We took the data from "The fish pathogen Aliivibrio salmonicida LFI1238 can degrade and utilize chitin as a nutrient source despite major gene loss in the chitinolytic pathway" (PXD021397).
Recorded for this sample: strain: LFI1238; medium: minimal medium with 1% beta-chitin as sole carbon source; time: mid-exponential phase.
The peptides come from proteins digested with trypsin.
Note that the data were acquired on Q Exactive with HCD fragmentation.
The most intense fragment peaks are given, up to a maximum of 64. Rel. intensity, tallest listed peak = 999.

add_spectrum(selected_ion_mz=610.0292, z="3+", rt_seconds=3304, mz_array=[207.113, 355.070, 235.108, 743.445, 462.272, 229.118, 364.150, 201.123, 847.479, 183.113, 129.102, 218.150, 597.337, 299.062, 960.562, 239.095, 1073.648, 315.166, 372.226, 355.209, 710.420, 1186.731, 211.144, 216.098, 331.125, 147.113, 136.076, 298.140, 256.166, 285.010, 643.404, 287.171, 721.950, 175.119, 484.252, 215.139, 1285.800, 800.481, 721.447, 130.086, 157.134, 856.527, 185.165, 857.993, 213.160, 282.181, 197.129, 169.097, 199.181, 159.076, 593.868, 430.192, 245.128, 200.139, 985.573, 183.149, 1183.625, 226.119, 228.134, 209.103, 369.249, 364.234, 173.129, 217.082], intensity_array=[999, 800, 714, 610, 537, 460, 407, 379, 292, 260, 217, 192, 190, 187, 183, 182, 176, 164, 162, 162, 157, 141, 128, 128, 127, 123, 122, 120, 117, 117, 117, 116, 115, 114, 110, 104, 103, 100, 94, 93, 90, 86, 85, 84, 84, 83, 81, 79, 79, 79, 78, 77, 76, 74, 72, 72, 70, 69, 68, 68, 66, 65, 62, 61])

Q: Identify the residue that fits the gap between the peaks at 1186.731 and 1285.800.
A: With a residue mass of 99.068, valine (V) matches the gap of 99.069.

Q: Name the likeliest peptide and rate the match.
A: IDSAGVVLLLHLIEHAK (0.99)

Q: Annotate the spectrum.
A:
* 129.10 = y1-H2O
* 130.09 = y1-NH3
* 147.11 = y1
* 200.14 = y2-H2O
* 201.12 = a2
* 216.10 = SAG internal
* 218.15 = y2
* 228.13 = AGV internal
* 229.12 = b2
* 256.17 = GVV internal
* 298.14 = b3-H2O
* 315.17 = SAGV internal
* 331.13 = DSAG internal
* 355.21 = y3
* 364.23 = LLH internal
* 369.25 = GVVL internal
* 484.25 = y4
* 593.87 = y10²⁺
* 597.34 = y5
* 643.40 = y11²⁺
* 710.42 = y6
* 721.45 = y13²⁺
* 721.95 = y13²⁺ 13C
* 800.48 = y15²⁺
* 847.48 = y7
* 857.99 = y16²⁺
* 960.56 = y8
* 1073.65 = y9
* 1186.73 = y10
* 1285.80 = y11

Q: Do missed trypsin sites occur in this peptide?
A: None were missed.

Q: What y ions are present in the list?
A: y1, y2, y3, y4, y5, y6, y7, y8, y9, y10, y11, y13, y15 and y16.

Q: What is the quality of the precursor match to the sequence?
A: Calculated m/z: 610.0279; error: +2.2 ppm.